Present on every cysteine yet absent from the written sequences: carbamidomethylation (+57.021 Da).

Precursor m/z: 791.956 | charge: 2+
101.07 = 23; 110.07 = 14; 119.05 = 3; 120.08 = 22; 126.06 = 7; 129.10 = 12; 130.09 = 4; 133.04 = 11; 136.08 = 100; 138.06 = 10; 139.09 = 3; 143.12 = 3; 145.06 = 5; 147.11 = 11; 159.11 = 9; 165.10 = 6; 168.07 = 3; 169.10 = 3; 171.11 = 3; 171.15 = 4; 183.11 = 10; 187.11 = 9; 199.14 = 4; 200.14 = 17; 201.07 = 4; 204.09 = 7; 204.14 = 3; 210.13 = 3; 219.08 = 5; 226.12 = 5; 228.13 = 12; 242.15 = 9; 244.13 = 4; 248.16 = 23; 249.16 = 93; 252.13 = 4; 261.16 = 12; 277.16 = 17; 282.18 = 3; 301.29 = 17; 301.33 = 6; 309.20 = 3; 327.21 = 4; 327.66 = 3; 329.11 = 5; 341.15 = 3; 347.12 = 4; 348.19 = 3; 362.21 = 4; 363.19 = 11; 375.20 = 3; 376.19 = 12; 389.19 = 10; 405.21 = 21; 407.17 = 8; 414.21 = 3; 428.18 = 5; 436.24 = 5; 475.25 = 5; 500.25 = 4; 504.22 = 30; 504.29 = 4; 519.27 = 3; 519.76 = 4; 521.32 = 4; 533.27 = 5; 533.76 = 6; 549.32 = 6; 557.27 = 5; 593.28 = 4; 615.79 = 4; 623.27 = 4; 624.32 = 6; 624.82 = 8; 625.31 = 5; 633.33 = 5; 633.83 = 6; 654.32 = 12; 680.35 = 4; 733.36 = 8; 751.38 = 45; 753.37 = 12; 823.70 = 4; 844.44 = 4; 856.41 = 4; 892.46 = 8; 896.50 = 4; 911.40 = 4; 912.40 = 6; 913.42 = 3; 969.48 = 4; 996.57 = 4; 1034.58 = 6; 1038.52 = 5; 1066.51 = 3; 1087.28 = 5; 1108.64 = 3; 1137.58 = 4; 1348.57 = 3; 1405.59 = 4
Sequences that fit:
#1 GLQHLYALVLVN(+0.98)NK, 0.65
#2 other, 0.35
Neutral mass: 1581.897 Da
Fragment matches:
m/z 101.07: immonium Q
m/z 110.07: immonium H
m/z 129.10: y1-H2O+
m/z 130.09: y1-NH3+
m/z 136.08: immonium Y
m/z 143.12: a2+
m/z 147.11: y1+
m/z 171.11: b2+
m/z 244.13: y2-NH3+
m/z 261.16: y2+
m/z 348.19: int(LYA)
m/z 376.19: y3+
m/z 414.21: int(HLY)
m/z 436.24: b4+
m/z 475.25: y4+
m/z 521.32: a5+
m/z 549.32: b5+
m/z 896.50: b8+
m/z 1034.58: y9+
m/z 1108.64: b10+

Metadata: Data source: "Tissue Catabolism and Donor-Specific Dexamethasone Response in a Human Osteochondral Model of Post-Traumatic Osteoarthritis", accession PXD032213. Species sampled: Homo sapiens. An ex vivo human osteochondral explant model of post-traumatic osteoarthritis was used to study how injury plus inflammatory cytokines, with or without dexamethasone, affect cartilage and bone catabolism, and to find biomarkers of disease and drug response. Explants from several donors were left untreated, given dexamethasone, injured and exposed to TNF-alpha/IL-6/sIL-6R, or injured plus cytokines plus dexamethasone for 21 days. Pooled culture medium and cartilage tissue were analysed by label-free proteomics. Recorded for this sample: material: articular cartilage; clinical group: normal (Collins grade 0-1); treatment: no treatment; time: 21 days culture; medium: low-glucose phenol red-free DMEM. Cleavage enzyme: trypsin. Instrument: Q Exactive HF-X (fragmentation by HCD).